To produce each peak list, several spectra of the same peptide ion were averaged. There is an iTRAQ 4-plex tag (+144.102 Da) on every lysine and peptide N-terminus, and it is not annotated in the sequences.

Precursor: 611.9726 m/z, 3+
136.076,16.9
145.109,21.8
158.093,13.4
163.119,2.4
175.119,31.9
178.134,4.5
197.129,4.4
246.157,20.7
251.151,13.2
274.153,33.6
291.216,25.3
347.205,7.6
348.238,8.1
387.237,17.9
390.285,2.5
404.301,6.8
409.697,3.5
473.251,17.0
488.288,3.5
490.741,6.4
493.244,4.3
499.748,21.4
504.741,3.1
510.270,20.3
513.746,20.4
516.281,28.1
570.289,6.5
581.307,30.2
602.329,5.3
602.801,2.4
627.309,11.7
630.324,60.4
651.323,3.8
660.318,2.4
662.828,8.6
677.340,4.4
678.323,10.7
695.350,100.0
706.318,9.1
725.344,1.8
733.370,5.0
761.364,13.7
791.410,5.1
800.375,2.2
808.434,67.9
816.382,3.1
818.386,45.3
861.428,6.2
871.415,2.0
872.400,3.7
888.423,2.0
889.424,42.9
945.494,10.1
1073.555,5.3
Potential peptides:
1) EIENMGAHLNAYTAR [confident]
Mods: only the fixed ones
Molecular formula: C75[13C]3H124N23[15N]O25S
Matched intensity: 87%
Peak annotations:
| m/z | ion |
|---|---|
| 175.119 | y1 |
| 246.157 | y2 |
| 347.205 | y3 |
| 510.270 | y4 |
| 581.307 | y5 |
| 695.350 | y6 |
| 808.434 | y7 |
| 945.494 | y8 |
| 473.251 | y8²⁺ |
| 1073.555 | y10 |
| 602.801 | y11²⁺ |
| 274.153 | b1 |
| 387.237 | b2 |
| 516.281 | b3 |
| 630.324 | b4 |
| 761.364 | b5 |
| 818.386 | b6 |
| 889.424 | b7 |
| 513.746 | b8²⁺ |
| 570.289 | b9²⁺ |
| 627.309 | b10²⁺ |
| 662.828 | b11²⁺ |
| 158.093 | y1-NH3 |
| 493.244 | y4-NH3 |
| 677.340 | y6-H2O |
| 678.323 | y6-NH3 |
| 791.410 | y7-NH3 |
| 800.375 | b6-H2O |
| 871.415 | b7-H2O |
| 872.400 | b7-NH3 |
| 504.741 | b8-H2O²⁺ |
| 488.288 | a3 |
| 602.329 | a4 |
| 733.370 | a5 |
| 861.428 | a7 |
| 251.151 | internal HL |
| 136.076 | imm(Y) |
| 145.109 | intact tag |

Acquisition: organism=Plasmodium falciparum. Fragmented using HCD.